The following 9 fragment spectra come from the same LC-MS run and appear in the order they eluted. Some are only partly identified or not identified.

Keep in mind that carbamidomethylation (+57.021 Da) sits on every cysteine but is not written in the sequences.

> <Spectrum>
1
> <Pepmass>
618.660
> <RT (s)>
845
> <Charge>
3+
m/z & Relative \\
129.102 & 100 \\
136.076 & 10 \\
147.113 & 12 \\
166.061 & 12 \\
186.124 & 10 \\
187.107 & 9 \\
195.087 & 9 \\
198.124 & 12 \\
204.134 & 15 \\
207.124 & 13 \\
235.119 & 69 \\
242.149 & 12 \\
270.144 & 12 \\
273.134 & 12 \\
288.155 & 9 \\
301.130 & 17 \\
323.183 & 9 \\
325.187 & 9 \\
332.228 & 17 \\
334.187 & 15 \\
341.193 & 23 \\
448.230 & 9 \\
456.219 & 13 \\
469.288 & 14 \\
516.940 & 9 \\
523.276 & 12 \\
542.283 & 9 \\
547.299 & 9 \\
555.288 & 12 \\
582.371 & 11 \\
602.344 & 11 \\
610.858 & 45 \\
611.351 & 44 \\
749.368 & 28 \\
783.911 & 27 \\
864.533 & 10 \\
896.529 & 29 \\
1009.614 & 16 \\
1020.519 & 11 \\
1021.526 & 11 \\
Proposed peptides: {"MRHPVVMGNWKLNGSK": "toss-up"}
Peak identities:
129.10 y1-18
147.11 y1
783.91 y14^2

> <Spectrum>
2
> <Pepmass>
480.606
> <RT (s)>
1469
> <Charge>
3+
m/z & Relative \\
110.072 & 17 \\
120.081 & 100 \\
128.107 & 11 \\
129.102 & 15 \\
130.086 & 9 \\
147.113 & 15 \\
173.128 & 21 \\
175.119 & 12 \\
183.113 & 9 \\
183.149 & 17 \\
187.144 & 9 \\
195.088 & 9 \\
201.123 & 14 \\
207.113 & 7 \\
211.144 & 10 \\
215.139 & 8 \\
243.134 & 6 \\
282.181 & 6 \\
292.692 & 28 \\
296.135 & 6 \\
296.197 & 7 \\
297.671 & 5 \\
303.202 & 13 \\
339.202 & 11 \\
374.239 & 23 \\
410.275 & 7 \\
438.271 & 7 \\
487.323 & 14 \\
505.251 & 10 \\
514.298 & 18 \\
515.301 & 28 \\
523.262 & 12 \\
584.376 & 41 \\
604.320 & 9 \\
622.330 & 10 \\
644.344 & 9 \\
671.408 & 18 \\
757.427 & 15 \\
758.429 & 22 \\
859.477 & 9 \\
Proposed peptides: no peptide assigned

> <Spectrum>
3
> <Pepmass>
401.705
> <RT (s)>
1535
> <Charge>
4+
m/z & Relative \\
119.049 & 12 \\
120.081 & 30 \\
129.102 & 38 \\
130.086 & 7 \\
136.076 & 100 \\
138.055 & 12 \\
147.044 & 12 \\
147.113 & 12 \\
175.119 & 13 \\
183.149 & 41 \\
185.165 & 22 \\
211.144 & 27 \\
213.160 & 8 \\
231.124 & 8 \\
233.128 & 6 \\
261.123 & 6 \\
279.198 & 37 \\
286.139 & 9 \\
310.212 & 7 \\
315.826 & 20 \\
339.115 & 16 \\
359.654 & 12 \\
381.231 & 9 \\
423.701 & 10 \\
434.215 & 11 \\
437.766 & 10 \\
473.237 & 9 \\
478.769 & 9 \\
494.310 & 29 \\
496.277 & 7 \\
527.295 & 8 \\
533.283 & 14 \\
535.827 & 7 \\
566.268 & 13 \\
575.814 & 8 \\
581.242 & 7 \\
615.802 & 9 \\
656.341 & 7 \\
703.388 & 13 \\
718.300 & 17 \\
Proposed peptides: no confident match

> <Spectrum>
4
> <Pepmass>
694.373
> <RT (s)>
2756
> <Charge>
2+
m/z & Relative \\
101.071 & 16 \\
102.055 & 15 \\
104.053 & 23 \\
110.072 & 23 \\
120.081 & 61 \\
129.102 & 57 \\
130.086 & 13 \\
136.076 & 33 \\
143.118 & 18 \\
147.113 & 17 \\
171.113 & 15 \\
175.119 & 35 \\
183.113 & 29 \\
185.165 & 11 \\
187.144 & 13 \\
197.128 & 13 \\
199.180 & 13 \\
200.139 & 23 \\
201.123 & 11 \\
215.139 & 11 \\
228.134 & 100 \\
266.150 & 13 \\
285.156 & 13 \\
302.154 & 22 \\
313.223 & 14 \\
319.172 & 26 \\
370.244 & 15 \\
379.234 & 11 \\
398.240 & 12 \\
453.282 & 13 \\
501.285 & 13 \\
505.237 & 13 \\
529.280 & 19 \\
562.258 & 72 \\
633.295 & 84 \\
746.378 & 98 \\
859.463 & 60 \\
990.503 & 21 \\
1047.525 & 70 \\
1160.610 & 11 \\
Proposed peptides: no confident match

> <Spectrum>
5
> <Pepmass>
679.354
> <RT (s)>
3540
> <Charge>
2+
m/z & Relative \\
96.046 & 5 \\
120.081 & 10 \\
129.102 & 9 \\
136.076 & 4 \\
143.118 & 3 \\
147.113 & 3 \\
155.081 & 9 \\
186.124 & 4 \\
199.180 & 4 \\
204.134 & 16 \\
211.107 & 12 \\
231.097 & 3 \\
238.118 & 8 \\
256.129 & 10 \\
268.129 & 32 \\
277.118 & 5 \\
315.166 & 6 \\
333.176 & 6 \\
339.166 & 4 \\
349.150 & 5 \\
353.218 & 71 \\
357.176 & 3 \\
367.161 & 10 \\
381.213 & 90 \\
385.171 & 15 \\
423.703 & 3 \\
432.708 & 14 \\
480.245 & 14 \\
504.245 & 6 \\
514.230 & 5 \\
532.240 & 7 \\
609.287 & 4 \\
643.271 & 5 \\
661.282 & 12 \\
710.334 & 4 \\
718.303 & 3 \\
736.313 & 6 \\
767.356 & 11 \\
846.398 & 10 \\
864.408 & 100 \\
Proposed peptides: no confident match

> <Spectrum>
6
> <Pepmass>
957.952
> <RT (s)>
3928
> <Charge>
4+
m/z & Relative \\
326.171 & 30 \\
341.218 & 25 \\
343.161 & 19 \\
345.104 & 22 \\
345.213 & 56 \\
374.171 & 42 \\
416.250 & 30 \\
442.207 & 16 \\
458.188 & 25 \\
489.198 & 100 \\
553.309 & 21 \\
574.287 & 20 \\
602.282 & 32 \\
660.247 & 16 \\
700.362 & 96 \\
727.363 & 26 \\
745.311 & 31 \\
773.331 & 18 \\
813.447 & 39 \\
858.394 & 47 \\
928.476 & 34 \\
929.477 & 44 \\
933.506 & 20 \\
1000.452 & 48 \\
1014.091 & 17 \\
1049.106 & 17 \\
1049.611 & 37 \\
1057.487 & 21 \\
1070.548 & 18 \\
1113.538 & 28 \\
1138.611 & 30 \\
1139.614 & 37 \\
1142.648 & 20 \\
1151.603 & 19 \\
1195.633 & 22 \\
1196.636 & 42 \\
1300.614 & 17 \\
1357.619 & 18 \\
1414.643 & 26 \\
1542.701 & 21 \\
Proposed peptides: no reliable match

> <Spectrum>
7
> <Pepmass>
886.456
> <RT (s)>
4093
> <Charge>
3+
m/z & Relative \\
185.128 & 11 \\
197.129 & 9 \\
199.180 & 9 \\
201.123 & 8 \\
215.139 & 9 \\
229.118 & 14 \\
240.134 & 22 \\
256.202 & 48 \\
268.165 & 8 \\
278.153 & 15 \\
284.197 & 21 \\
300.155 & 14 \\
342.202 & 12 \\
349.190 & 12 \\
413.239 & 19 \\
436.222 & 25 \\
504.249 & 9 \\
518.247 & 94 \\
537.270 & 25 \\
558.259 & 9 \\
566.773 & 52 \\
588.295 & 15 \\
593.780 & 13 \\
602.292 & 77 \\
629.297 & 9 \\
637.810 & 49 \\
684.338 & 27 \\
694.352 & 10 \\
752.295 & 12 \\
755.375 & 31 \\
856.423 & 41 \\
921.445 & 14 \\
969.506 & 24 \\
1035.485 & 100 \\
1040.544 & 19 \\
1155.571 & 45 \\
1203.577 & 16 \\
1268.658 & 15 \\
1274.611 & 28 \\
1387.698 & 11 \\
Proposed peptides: none found

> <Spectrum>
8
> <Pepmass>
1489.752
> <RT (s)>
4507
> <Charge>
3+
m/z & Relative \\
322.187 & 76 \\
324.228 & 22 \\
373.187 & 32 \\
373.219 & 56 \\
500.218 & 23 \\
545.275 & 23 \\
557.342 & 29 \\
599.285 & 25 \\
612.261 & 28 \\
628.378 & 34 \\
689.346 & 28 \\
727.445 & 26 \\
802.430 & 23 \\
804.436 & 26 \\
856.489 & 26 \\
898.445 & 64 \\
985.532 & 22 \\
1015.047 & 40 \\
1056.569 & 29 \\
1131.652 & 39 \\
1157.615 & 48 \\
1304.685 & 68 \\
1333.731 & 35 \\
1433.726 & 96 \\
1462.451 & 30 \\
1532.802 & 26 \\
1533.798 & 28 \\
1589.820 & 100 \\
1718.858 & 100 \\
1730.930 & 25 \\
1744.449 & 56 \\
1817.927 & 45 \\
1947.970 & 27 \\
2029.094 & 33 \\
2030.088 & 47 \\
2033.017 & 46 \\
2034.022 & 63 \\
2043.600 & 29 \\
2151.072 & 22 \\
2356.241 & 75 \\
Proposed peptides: not identified

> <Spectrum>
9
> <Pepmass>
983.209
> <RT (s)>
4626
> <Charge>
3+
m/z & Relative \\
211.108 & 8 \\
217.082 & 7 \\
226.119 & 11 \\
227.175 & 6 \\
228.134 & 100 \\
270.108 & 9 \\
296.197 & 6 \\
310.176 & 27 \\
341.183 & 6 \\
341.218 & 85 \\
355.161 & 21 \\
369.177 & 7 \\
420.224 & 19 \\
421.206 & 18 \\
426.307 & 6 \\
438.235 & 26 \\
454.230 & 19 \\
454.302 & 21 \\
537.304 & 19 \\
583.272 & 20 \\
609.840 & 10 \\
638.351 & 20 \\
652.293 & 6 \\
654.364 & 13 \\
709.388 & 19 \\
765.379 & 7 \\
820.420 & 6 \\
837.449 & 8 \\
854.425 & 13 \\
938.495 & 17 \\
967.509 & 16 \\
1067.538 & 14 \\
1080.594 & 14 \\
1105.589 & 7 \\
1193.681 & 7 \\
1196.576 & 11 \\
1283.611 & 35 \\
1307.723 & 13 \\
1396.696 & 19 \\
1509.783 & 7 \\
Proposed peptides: no reliable match

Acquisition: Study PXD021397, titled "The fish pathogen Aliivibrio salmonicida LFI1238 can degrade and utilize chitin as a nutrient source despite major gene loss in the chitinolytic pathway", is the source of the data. Sample from Aliivibrio salmonicida LFI1238. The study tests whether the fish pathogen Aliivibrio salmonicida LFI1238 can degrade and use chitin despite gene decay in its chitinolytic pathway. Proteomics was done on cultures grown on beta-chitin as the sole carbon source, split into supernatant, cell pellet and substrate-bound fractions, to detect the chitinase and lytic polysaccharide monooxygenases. Experimental condition: strain: LFI1238; medium: minimal medium with 1% beta-chitin as sole carbon source; time: mid-exponential phase. Peptides were generated by digestion with trypsin. Which instrument and fragmentation? Q Exactive and HCD.